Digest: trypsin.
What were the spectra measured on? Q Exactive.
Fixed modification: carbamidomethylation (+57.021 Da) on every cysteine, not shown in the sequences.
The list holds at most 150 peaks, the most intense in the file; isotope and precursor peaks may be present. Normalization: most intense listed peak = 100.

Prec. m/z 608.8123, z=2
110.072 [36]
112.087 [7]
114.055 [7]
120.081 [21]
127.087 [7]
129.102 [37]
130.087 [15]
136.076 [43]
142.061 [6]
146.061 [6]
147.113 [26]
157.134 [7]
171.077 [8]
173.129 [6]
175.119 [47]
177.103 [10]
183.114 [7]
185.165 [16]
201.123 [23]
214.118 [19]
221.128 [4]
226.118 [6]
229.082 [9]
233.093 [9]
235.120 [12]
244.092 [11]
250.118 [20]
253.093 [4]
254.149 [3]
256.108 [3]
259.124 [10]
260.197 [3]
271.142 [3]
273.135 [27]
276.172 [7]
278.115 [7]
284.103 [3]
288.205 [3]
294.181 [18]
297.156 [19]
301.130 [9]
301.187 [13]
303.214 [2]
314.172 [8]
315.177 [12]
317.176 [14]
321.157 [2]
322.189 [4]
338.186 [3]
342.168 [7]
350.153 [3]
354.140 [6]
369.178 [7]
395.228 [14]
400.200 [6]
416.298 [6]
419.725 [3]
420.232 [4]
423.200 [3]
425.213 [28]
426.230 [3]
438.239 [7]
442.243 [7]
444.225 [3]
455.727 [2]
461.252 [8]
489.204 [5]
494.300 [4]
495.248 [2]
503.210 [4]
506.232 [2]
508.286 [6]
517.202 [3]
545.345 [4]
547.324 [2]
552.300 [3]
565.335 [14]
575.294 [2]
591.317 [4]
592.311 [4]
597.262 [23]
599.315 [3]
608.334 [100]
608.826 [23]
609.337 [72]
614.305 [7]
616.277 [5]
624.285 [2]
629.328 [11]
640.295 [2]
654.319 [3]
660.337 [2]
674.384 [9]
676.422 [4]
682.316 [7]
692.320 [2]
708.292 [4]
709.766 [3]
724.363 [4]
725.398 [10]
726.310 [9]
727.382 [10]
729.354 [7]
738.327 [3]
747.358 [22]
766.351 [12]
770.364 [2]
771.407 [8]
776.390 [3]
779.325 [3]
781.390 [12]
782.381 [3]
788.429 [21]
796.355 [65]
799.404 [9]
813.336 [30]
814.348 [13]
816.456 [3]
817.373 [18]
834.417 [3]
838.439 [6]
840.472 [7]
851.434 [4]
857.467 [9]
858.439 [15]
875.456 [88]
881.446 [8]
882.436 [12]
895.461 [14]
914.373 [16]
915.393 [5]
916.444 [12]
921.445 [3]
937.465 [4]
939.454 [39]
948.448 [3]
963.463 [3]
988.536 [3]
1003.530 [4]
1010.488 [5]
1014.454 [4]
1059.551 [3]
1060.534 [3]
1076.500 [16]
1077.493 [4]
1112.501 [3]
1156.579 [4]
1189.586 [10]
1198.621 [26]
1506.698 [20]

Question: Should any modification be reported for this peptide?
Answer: Yes. On the peptide: acetylation on the N-terminus.

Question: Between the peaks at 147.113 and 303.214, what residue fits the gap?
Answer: A difference of 156.101 is observed; it matches arginine (R), residue mass 156.101.

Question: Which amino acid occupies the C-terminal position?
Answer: Lysine, symbol K.

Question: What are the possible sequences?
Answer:
- (ac)-ADISNEELRK [0.99]

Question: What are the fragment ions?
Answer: {"112.087": "imm(R-NH3)", "114.055": "b1", "129.102": "y1-H2O", "130.087": "y1-NH3", "147.113": "y1", "229.082": "b2", "303.214": "y2", "314.172": "a3", "342.168": "b3", "416.298": "y3", "438.239": "y7 2+", "545.345": "y4", "674.384": "y5", "771.407": "y6-NH3", "788.429": "y6", "858.439": "y7-NH3", "875.456": "y7", "988.536": "y8"}

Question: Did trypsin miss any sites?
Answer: The sequence shows 1: after R9.

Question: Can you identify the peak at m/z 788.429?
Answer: The identity of the m/z 788.429 peak is y6: the last 6 residues (NEELRK), charge 1+.